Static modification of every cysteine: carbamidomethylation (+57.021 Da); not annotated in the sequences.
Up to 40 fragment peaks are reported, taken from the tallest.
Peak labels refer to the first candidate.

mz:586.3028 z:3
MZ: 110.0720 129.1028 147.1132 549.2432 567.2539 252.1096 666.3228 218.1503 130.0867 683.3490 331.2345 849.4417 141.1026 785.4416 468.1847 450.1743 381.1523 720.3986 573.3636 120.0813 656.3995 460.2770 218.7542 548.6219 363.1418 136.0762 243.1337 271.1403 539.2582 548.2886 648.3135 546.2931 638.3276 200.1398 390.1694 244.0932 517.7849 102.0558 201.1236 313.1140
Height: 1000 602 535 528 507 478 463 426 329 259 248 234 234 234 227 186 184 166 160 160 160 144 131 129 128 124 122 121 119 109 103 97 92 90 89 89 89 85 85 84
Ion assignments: 147.1132 [y1]; 218.1503 [y2]; 331.2345 [y3]; 460.2770 [y4]; 573.3636 [y5]; 720.3986 [y6]; 849.4417 [y7]; 546.2931 [y8²⁺]; 252.1096 [b2]; 381.1523 [b3]; 468.1847 [b4]; 567.2539 [b5]; 666.3228 [b6]; 129.1028 [y1-H2O]; 130.0867 [y1-NH3]; 200.1398 [y2-H2O]; 201.1236 [y2-NH3]; 656.3995 [y6-CH4SO]; 785.4416 [y7-CH4SO]; 363.1418 [b3-H2O]; 450.1743 [b4-H2O]; 549.2432 [b5-H2O]; 648.3135 [b6-H2O]; 539.2582 [a5]; 638.3276 [a6]; 243.1337 [internal LE]; 244.0932 [internal NE]; 390.1694 [internal EM(ox)L]; 102.0558 [imm(E)]; 110.0720 [imm(H)]
Proposed peptide: HNESVVK(gg)EM(ox)LELAK
How sure: almost certain, 99%
Mods: a diglycine remnant of ubiquitin on K7 and oxidation on M9 | Source protein: 26S proteasome non-ATPase regulatory subunit 14 (PSMD14, O00487) | Residues: 240-253

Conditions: Species of origin: Homo sapiens. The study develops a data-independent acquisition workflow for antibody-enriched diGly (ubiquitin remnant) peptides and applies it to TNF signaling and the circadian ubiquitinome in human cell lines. Experimental condition: strain: U2OS; material: cells; treatment: MG132 (proteasome inhibitor); dose: 10 µM; time: 4 h; medium: DMEM with 10% fetal bovine serum; extract: diGly (K-ε-GG) antibody enrichment; fraction: pool P2. Peptides were produced with trypsin as the protease. Acquisition details: instrument Q Exactive, fragmentation HCD.